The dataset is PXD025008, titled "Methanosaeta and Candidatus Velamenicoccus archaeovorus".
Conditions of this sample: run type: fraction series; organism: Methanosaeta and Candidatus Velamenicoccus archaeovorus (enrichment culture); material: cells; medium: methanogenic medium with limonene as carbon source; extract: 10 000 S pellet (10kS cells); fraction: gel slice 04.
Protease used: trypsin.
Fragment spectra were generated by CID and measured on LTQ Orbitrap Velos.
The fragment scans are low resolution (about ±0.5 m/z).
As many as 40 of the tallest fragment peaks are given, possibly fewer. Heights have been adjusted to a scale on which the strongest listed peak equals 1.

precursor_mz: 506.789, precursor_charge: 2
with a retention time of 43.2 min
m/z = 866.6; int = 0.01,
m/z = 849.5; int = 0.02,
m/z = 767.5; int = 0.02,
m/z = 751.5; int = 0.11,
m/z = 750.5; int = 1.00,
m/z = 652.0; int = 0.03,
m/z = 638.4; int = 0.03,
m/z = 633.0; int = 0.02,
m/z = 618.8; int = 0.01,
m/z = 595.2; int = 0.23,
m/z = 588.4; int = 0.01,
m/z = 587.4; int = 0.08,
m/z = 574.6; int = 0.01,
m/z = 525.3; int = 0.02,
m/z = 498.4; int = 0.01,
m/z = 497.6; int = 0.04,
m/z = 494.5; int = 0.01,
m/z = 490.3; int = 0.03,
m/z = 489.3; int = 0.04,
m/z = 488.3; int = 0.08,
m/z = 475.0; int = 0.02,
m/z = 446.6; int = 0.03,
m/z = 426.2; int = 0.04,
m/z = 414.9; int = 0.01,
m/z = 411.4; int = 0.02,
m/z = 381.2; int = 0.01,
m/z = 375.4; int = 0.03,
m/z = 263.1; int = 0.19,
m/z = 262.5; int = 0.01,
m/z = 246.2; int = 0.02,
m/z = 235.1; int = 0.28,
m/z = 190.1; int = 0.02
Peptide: YVYVLEVK
Est. probability: 99%
Calculated monoisotopic mass: 1011.5641 Da
Explained intensity: 77%
Bond coverage: 6 of 7
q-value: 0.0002
Precursor neutral mass: 1011.563 Da
Order taken from the database: V7-K8
Fragment assignments: a2 (235.1); y2 (246.2); b2 (263.1); y3 (375.4); b3 (426.2); y4 (488.3); b4 (525.3); y5 (587.4); y5 iso1 (588.4); b5 (638.4); y6 (750.5); y6 iso1 (751.5); b6 (767.5); y7 (849.5)